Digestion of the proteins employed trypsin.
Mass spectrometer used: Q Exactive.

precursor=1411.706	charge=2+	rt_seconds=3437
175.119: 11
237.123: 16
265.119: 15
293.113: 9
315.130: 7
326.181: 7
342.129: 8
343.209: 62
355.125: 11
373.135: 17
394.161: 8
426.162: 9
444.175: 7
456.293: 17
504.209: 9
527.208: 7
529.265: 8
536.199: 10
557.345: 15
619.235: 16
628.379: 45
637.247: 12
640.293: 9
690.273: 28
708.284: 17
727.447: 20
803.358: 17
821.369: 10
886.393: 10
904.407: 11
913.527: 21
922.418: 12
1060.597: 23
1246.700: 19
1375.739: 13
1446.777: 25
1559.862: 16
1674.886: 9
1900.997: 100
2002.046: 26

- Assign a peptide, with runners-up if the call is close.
  TYEGADALTPEDIAESVFWVATLPAR (confidence 99%)

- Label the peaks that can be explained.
  175.119 -> y1 | 237.123 -> a2 | 265.119 -> b2 | 293.113 -> int. YE | 315.130 -> int. GADA | 326.181 -> y3-NH3 | 342.129 -> int. PED | 343.209 -> y3 | 373.135 -> int. EGAD | 394.161 -> b3 | 456.293 -> y4 | 504.209 -> b5-H2O | 557.345 -> y5 | 619.235 -> b6-H2O | 628.379 -> y6 | 637.247 -> b6 | 690.273 -> b7-H2O | 708.284 -> b7 | 727.447 -> y7 | 803.358 -> b8-H2O | 821.369 -> b8 | 904.407 -> b9-H2O | 913.527 -> y8 | 922.418 -> b9 | 1060.597 -> y9 | 1246.700 -> y11 | 1375.739 -> y12 | 1446.777 -> y13 | 1559.862 -> y14 | 1674.886 -> y15 | 1900.997 -> y17 | 2002.046 -> y18

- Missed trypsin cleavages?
  Missed cleavages: none.

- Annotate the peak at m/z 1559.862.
  The ion observed at m/z 1559.862 is y14. It represents the last 14 residues (IAESVFWVATLPAR), charge 1+.

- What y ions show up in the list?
  y1, y3, y4, y5, y6, y7, y8, y9, y11, y12, y13, y14, y15, y17 and y18.